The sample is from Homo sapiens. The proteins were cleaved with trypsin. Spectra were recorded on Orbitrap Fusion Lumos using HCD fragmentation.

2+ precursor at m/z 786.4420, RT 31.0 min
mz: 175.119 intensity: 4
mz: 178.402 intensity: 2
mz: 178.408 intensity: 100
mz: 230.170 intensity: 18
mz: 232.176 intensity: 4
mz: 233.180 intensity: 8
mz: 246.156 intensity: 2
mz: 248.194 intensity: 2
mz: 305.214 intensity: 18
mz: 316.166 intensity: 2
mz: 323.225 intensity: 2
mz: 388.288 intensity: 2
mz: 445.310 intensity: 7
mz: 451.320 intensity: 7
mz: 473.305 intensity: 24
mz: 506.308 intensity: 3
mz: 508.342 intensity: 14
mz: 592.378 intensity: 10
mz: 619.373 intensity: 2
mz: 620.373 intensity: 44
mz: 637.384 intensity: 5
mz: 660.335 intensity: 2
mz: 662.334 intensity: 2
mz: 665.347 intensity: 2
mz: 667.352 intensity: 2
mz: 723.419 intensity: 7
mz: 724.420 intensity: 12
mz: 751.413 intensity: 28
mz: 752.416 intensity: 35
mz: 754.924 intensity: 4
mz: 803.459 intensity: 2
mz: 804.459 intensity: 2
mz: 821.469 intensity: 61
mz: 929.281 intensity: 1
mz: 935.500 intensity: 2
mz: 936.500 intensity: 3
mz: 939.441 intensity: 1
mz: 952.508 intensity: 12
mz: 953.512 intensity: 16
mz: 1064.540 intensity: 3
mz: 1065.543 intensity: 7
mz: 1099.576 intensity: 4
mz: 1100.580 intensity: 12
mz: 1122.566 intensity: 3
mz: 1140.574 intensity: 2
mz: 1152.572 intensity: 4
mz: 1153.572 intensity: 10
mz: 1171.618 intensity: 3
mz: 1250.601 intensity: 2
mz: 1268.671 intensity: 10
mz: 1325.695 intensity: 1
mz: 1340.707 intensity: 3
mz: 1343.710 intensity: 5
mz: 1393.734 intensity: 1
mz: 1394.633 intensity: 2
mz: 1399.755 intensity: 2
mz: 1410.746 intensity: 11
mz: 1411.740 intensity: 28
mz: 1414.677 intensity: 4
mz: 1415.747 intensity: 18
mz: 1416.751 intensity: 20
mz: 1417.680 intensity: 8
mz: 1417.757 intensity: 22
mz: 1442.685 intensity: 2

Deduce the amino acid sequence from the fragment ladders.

Converting the precursor at m/z 786.4420 (2+) to neutral mass gives 1570.869 Da.

In the y series, reading runs from the C-terminus and begins at water plus a proton (19.018):
y1 451.320: +432.302 = K(+304.21)
y2 508.342: +57.022 = G
y3 637.384: +129.042 = E
y4 724.420: +87.036 = S
y5 821.469: +97.049 = P
y6 952.508: +131.039 = M
y7 1099.576: +147.068 = F
The gap from the last y ion to the whole peptide (MH+) is 472.30, which corresponds to a gap that could be A + P, after taking off the terminal +304.21

b ladder (N-terminus first), start = proton (1.007):
b2 473.305: +472.298 = a gap that could be A + P, after taking off the terminal +304.21
b3 620.373: +147.068 = F
b4 751.413: +131.040 = M
b6 935.500: +184.087 = a gap that could be P + S
b7 1064.540: +129.040 = E
The whole peptide (MH+ - H2O) lies 489.33 above the last b ion, matching a gap that could be G + K(+304.21)

Putting the steps together: <gap 472.298>FMPSEGK(+304.21). This is not a full sequence.

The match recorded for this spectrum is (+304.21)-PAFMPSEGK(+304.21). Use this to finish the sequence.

472.298 Da is (+304.21)-PA, whose residues add up to 472.297.
Whole peptide: calculated 1570.867 Da, measured 1570.869.

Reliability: 99%
Identified fragments: [(305.214, "tag ion"), (445.310, "a2"), (451.320, "y1"), (473.305, "b2"), (508.342, "y2"), (592.378, "a3"), (619.373, "y3-H2O"), (620.373, "b3"), (637.384, "y3"), (723.419, "a4"), (724.420, "y4"), (751.413, "b4"), (803.459, "y5-H2O"), (821.469, "y5"), (935.500, "b6"), (936.500, "b6 M+1"), (952.508, "y6"), (1064.540, "b7"), (1099.576, "y7")]